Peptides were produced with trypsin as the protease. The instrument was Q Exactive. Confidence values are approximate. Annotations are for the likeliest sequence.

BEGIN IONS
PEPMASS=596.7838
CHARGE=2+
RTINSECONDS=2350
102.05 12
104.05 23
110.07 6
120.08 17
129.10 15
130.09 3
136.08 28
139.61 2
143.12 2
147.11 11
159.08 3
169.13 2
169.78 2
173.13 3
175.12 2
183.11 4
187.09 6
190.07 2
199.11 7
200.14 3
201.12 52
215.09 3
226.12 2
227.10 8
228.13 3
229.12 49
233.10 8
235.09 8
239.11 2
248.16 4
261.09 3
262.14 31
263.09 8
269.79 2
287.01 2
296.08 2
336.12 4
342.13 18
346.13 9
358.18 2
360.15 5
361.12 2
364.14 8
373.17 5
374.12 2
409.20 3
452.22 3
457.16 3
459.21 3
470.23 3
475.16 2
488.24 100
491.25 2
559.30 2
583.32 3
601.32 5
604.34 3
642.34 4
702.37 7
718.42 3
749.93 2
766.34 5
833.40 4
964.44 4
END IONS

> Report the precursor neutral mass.
Neutral mass: 1191.553 Da; formula: (m/z − 1.00728) × 2.

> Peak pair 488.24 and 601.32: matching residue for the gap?
The two peaks differ by 113.08; this matches leucine or isoleucine (L/I), residue mass 113.08.

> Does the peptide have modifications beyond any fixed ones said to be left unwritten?
None.

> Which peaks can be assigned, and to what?
y1 147.11
y2 262.14
y4 488.24
y5 601.32
y6 702.37
y7 833.40
y8 964.44
b2 229.12
y1-18 129.10
y1-17 130.09
y3-18 373.17
y4-18 470.23
y5-18 583.32
a2 201.12
int PE-28 199.11
int MT-18 215.09
int PE 227.10
int MT 233.10
int MM-28 235.09
int EM 261.09
int MM 263.09
int PED 342.13
int MMT-18 346.13
int MMT 364.14
immonium E 102.05
immonium M 104.05

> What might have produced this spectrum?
{"VEMMTIPEDK": "99%"}

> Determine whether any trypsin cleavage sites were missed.
Zero.